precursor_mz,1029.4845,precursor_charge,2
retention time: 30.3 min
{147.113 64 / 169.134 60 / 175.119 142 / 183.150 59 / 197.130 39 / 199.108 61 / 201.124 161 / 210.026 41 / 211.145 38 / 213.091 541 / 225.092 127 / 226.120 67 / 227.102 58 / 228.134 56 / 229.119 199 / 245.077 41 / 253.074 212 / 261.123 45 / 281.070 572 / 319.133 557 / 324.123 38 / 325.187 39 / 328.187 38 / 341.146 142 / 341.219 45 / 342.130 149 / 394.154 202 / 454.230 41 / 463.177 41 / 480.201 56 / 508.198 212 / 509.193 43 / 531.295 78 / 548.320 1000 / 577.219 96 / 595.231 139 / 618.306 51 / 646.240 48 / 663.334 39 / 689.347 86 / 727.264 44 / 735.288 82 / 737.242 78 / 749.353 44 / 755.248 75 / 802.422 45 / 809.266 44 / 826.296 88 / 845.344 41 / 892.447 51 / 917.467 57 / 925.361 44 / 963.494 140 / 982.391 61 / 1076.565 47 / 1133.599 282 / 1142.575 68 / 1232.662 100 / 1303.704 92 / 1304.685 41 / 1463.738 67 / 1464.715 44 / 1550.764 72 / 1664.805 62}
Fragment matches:
548.320,y4+
281.070,b2+
1133.599,y10+
253.074,a2+
508.198,b4+
394.154,b3+
341.146,int QDP
175.119,y1+
963.494,y8+
595.231,b5+
1232.662,y11+
577.219,b5-H2O+
1303.704,y12+
826.296,b7+
737.242,b6-H2O+
531.295,y4-NH3+
1550.764,y14+
1463.738,y13+
1664.805,y15+
982.391,b9+
480.201,a4+
228.134,int LN
892.447,y7+
1076.565,y9+
261.123,int PY
341.219,int AVGI
925.361,b8+
809.266,b7-NH3+
Peptide call: C[Pyro-carbamidomethyl]HLNSC[Carbamidomethyl]AVGIATQDPYLR
Certainty: 75%

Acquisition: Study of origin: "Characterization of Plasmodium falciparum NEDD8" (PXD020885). Taxon: Saccharomyces cerevisiae. Experimental condition: strain: BY4741; material: anti-HA immunoprecipitate of cell lysate; genotype: rub1 deletion expressing HA-tagged P. falciparum NEDD8; treatment: anti-HA immunoprecipitation; medium: YPD; extract: in-gel tryptic digest. The protein sample was treated with trypsin for digestion. Run on Q Exactive HF, fragmented with HCD.